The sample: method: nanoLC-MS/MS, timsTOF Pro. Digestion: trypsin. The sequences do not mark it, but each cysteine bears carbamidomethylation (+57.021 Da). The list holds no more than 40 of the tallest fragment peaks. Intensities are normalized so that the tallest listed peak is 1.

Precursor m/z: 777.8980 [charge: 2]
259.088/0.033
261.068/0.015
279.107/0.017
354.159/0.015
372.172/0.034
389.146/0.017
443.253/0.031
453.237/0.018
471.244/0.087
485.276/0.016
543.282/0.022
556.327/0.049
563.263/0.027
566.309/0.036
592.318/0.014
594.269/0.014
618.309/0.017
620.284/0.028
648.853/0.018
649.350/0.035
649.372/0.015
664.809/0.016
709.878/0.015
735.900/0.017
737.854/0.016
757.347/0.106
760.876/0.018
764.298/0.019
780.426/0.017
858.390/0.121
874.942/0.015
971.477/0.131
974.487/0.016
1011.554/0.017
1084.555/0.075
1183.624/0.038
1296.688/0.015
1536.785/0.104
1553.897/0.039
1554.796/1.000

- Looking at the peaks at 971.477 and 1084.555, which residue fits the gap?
  The distance between the peaks is 113.078, which fits the residue mass of leucine or isoleucine (L/I), 113.084.

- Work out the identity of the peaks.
  - 563.26: y5
- 620.28: y6
- 757.35: y7
- 858.39: y8
- 971.48: y9
- 1084.56: y10
- 1183.62: y11
- 592.32: y11++
- 1296.69: y12
- 648.85: y12++
- 259.09: b2
- 372.17: b3
- 471.24: b4
- 354.16: b3-H2O
- 453.24: b4-H2O
- 566.31: b5-H2O
- 1554.80: precursor

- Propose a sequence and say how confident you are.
  EEIVLLTHGDSVDK
Est. probability: 0.99